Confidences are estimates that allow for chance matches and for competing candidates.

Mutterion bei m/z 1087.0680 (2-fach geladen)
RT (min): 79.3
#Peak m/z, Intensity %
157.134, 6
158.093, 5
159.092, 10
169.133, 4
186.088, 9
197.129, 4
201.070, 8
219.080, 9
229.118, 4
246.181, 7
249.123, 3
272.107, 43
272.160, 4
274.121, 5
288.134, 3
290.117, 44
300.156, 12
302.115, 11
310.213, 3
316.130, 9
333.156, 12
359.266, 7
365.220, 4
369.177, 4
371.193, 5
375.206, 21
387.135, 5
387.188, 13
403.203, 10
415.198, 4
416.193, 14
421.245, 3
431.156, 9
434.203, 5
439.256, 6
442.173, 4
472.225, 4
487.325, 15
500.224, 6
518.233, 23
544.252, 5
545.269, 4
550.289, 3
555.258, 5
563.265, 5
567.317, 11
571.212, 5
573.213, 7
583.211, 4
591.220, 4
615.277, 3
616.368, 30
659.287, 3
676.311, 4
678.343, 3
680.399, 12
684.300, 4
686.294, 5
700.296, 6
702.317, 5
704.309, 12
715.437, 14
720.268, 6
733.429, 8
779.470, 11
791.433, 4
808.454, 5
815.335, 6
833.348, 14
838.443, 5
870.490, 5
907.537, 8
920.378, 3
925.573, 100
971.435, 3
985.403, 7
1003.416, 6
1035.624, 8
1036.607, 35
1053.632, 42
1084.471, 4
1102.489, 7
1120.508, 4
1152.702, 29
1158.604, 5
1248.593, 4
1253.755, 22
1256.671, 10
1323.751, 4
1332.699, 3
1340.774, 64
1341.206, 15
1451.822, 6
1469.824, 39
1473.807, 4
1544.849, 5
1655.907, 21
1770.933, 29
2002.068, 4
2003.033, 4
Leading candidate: MSAIDWESTVQPLVEQLVK (99%)
Modifications: none | Elemental formula: C97H157N23O31S | Precursor error: +3.6 ppm | Cleavages seen: 15 of 18 | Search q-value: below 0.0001 | Observed mass: 2172.121 Da | Order taken from the database: M1-S2, P12-L13, V18-K19
Peaks accounted for: [(159.092, "immonium W"), (201.070, "b2-H2O"), (219.080, "b2"), (229.118, "internal-ID"), (246.181, "y2"), (272.107, "b3-H2O"), (272.160, "internal-SAI"), (274.121, "internal-DW-CO"), (288.134, "internal-WE-CO"), (290.117, "b3"), (300.156, "internal-AID"), (302.115, "internal-DW"), (310.213, "internal-PLV"), (316.130, "internal-WE"), (359.266, "y3"), (371.193, "internal-EQL"), (375.206, "a4"), (387.188, "internal-SAID"), (403.203, "b4"), (415.198, "internal-IDW"), (431.156, "internal-DWE"), (439.256, "internal-PLVE"), (487.325, "y4"), (518.233, "b5"), (567.317, "internal-PLVEQ"), (616.368, "y5"), (676.311, "a6"), (680.399, "internal-PLVEQL"), (686.294, "b6-H2O"), (704.309, "b6"), (715.437, "y6"), (815.335, "b7-H2O"), (833.348, "b7"), (920.378, "b8"), (925.573, "y8"), (1003.416, "b9-H2O"), (1035.624, "y9-H2O"), (1036.607, "y9-NH3"), (1053.632, "y9"), (1102.489, "b10-H2O"), (1120.508, "b10"), (1152.702, "y10"), (1253.755, "y11"), (1323.751, "y12-NH3"), (1340.774, "y12"), (1451.822, "y13-H2O"), (1469.824, "y13"), (1655.907, "y14"), (1770.933, "y15")]
Likely also present: NAFTFPAPVTNVENDVATLELFHGPTLAFK (3+, m/z 1087.56): b2 186.088, b3 333.156, y3 365.220, b4 434.203, y7 733.429, y8 870.490, y13 1473.807, y14 1544.849

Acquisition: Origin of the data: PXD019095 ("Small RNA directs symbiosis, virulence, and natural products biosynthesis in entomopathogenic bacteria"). Sample species: Photorhabdus laumondii. Peptides were produced with trypsin as the protease. Acquired on Q Exactive.